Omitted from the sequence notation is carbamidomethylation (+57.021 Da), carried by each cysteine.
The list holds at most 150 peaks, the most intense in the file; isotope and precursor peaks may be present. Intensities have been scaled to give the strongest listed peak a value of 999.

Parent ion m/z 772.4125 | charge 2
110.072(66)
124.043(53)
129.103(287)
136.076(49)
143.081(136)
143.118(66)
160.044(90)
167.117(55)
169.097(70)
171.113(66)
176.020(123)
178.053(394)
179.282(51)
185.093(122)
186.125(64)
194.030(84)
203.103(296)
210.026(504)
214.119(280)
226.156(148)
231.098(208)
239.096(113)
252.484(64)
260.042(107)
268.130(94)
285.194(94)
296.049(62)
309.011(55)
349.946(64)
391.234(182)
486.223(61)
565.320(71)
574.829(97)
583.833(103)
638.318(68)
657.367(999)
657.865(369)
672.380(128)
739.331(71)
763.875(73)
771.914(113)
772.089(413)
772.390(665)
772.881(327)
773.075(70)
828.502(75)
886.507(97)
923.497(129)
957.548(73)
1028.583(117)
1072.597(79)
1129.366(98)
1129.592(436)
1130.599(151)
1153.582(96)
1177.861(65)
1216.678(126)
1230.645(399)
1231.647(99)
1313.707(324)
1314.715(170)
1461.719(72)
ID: TEPSTAEARPLPKF (almost certain)
Theoretical neutral mass: 1542.8042 Da; Precursor mass error: +4.0 ppm; Share of listed intensity explained: 30%; Bond coverage: 7 of 13; Neutral mass: 1542.810 Da
Ions assigned: [(203.103, "a2"), (231.098, "b2"), (391.234, "y3"), (565.320, "y10²⁺"), (657.367, "y12²⁺"), (657.865, "y12²⁺ isotope"), (828.502, "y7"), (957.548, "y8"), (1028.583, "y9"), (1153.582, "b11"), (1216.678, "y11"), (1313.707, "y12"), (1314.715, "y12 isotope")]

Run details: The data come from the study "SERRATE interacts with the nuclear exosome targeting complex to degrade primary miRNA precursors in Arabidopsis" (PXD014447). Sampled organism(s): Arabidopsis thaliana. For digestion, trypsin was used. For these measurements the instrument was Q Exactive.